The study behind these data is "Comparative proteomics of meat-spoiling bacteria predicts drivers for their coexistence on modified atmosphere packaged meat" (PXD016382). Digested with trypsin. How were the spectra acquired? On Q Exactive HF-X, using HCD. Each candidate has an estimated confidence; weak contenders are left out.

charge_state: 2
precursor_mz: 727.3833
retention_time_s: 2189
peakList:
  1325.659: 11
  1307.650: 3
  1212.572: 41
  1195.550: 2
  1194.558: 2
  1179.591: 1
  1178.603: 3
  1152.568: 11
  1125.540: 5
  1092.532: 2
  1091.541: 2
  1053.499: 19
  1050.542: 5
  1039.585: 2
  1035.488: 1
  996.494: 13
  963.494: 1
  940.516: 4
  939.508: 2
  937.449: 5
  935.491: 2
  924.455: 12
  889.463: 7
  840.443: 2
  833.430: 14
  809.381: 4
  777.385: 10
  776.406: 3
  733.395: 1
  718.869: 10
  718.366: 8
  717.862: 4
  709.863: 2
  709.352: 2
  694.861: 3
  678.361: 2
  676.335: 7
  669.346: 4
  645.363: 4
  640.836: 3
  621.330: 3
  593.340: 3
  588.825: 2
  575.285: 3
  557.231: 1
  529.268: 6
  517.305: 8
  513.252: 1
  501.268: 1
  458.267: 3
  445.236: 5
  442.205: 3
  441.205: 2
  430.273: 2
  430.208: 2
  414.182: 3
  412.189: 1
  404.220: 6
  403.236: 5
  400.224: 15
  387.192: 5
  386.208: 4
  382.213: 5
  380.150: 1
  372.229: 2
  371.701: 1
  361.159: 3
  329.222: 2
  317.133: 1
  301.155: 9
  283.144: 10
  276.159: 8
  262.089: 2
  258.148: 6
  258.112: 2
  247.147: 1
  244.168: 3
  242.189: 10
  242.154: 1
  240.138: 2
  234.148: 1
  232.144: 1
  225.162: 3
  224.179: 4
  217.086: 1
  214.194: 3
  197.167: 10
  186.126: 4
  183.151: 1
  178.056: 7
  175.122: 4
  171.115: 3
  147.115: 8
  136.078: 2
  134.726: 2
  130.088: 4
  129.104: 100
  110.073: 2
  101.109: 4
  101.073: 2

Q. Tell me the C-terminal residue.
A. Lysine, symbol K.

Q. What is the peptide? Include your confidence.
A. KISEYGMQLQEK
Confidence in the match: high

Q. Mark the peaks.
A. imm(Q) 101.073, a1 101.109, y1-H2O 129.104, y1-NH3 130.088, imm(Y) 136.078, y1 147.115, a2 214.194, b2-H2O 224.179, b2-NH3 225.162, b2 242.189, y2-H2O 258.148, y2 276.159, int GMQ 317.133, b3 329.222, int SEY 380.150, y3-H2O 386.208, y3-NH3 387.192, y3 404.220, a4 430.273, b4 458.267, y4 517.305, a5 593.340, b5 621.330, y5 645.363, b6 678.361, prec-NH3 2+ 718.869, y6 776.406, y7 833.430, b8 937.449, y8 996.494, b9 1050.542, y9 1125.540, b10 1178.603, y10-H2O 1194.558, y10-NH3 1195.550, y10 1212.572, b11 1307.650, y11 1325.659
Probable co-eluting peptide: DGKVEFTTGDVER (2+, m/z 726.86): y1 175.122, b3 301.155, b4 400.224, y3 403.236, b5 529.268, y5 575.285, b6 676.335, b7 777.385, y8 924.455, y9 1053.499, y10 1152.568